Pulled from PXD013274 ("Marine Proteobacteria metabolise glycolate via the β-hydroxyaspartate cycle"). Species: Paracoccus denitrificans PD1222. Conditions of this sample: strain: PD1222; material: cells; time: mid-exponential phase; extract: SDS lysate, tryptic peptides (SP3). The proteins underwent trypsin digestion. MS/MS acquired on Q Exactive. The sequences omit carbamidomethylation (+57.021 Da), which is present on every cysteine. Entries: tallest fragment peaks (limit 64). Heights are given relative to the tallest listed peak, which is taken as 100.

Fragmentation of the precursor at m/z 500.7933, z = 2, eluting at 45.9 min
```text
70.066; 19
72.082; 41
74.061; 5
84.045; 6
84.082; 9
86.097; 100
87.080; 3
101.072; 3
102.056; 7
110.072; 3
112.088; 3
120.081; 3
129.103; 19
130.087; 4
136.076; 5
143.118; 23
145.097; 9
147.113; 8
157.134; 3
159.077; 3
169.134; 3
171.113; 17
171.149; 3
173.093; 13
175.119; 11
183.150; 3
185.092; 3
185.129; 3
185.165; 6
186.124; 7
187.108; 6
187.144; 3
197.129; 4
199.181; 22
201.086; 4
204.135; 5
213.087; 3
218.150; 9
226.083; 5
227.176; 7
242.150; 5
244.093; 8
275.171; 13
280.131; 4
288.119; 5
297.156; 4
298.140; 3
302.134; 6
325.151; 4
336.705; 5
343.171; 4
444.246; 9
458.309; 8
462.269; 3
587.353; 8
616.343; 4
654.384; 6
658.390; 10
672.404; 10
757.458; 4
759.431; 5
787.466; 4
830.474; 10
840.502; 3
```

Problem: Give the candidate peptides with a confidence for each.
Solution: AVASPISLSR
Conf.: very likely
Also possible: nothing close

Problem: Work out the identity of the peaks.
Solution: 70.07 imm P, 72.08 imm V, 86.10 imm L/I, 112.09 imm R-NH3, 143.12 a2+, 159.08 AS internal, 171.11 b2+, 175.12 y1+, 185.09 SP internal, 242.15 b3+, 336.71 y6++, 462.27 y4+, 672.40 y6+, 759.43 y7+, 830.47 y8+

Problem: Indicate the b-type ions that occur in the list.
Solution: b2 and b3.